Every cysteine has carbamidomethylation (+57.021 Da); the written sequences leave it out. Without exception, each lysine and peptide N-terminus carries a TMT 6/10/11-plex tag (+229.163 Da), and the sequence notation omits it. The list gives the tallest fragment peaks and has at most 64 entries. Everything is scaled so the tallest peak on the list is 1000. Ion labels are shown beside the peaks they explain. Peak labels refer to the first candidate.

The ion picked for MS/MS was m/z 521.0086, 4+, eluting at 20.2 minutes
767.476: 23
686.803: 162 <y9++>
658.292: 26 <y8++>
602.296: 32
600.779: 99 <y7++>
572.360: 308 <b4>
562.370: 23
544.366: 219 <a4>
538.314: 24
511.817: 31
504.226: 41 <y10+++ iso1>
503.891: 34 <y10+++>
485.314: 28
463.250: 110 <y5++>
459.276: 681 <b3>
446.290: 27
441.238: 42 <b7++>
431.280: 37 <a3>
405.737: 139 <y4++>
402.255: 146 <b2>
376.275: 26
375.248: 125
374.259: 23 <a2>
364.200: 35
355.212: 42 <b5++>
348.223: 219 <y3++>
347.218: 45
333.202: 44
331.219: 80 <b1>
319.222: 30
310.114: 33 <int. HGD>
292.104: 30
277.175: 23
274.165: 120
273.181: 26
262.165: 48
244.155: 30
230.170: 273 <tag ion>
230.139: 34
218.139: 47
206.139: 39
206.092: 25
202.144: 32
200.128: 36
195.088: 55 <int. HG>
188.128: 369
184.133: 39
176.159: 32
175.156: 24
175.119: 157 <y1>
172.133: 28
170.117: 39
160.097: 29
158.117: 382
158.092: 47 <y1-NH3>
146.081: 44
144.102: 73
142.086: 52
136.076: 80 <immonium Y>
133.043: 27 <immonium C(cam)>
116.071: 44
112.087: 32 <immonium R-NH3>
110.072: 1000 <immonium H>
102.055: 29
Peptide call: TAGIHGDCDDDKYR
Confidence: 0.99
Intensity explained: 66%
Bonds covered: 11 of 13
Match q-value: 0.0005
Residues whose order the peaks leave open: C8-D9, K12-Y13

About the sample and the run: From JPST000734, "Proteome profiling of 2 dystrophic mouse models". The sample analysed here came from Mus musculus. Recorded for this sample: strain: C57BL/6 background; material: tibialis anterior muscle; health: mixed: healthy and Duchenne muscular dystrophy models; multiplexed genotypes: wild type, mdx, mdx52 (3 mice each); fraction: IEF fraction 57. The proteins underwent trypsin digestion. The instrument in this experiment was Q Exactive; ions were fragmented by HCD.